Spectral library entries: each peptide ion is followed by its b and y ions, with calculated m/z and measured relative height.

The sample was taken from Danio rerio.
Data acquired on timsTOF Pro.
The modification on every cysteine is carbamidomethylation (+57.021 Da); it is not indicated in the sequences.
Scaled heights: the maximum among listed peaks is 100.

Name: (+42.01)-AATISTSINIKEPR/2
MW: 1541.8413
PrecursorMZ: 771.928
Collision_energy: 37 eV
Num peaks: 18
272.1717 85 y2
286.1397 100 b3
399.2238 61 b4
401.2143 34 y3
486.2558 37 b5
529.3093 66 y4
642.3933 20 y5
756.4363 24 y6
787.4196 17 b8
869.5203 26 y7
901.4625 18 b9
956.5524 30 y8
1014.5466 6 b10
1057.6000 39 y9
1144.6321 22 y10
1257.7162 5 y11
1271.6842 7 b12
1358.7638 5 y12

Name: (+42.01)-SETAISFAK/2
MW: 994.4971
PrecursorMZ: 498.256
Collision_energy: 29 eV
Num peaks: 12
218.1499 6 y2
259.0925 19 b2
360.1401 21 b3
365.2183 20 y3
431.1772 13 b4
452.2504 100 y4
565.3344 70 y5
631.2933 11 b6
636.3715 70 y6
737.4192 54 y7
849.3989 5 b8
866.4618 15 y8

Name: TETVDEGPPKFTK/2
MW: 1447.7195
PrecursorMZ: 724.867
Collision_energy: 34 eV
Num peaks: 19
231.0975 34 b2
248.1605 32 y2
332.1452 74 b3
395.2289 50 y3
431.2137 24 b4
523.3239 43 y4
546.2406 43 b5
620.3766 17 y5
675.2832 51 b6
717.4294 100 y6
732.3046 47 b7
774.4509 40 y7
829.3574 17 b8
903.4935 20 y8
1018.5204 44 y9
1117.5887 6 y10
1201.5735 7 b11
1218.6365 6 y11
1302.6212 6 b12

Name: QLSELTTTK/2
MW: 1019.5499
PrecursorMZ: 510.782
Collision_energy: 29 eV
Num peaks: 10
242.1499 9 b2
248.1605 13 y2
329.1819 17 b3
349.2082 62 y3
450.2558 69 y4
563.3399 100 y5
692.3825 33 y6
779.4146 61 y7
874.4517 11 b8
892.4986 5 y8

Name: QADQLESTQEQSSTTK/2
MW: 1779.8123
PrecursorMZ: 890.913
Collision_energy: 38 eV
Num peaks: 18
315.1299 71 b3
349.2082 41 y3
436.2402 75 y4
443.1885 71 b4
523.2722 16 y5
556.2726 89 b5
651.3308 23 y6
685.3151 50 b6
772.3472 70 b7
780.3734 100 y7
873.3948 16 b8
908.4319 36 y8
1001.4534 38 b9
1009.4797 36 y9
1096.5117 62 y10
1130.4960 45 b10
1225.5543 61 y11
1338.6383 100 y12

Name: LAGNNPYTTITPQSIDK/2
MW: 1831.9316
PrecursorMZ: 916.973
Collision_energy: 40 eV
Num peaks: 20
242.1499 30 b3
262.1397 22 y2
356.1928 16 b4
375.2238 18 y3
462.2558 17 y4
470.2358 68 b5
567.2885 5 b6
590.3144 17 y5
687.3672 100 y6
730.3519 14 b7
788.4149 30 y7
831.3995 15 b8
901.4989 18 y8
932.4472 11 b9
1002.5466 6 y9
1045.5312 11 b10
1103.5942 6 y10
1146.5790 16 b11
1266.6576 4 y11
1363.7103 22 y12

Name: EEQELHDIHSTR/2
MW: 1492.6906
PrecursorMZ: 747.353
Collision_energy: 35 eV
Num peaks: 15
259.0925 66 b2
276.1666 25 y2
363.1987 62 y3
387.1510 29 b3
500.2576 82 y4
516.1936 59 b4
613.3416 100 y5
629.2777 52 b5
728.3686 58 y6
766.3366 59 b6
865.4275 100 y7
881.3635 25 b7
978.5115 68 y8
994.4476 11 b8
1107.5542 33 y9

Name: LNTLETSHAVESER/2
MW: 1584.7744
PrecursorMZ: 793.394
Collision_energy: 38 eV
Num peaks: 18
228.1343 23 b2
304.1616 100 y2
329.1819 85 b3
391.1936 96 y3
442.2660 74 b4
520.2361 72 y4
571.3086 75 b5
619.3046 79 y5
690.3417 45 y6
759.3883 17 b7
827.4006 19 y7
896.4472 21 b8
914.4326 42 y8
967.4843 70 b9
1015.4803 38 y9
1066.5527 21 b10
1144.5229 17 y10
1257.6069 70 y11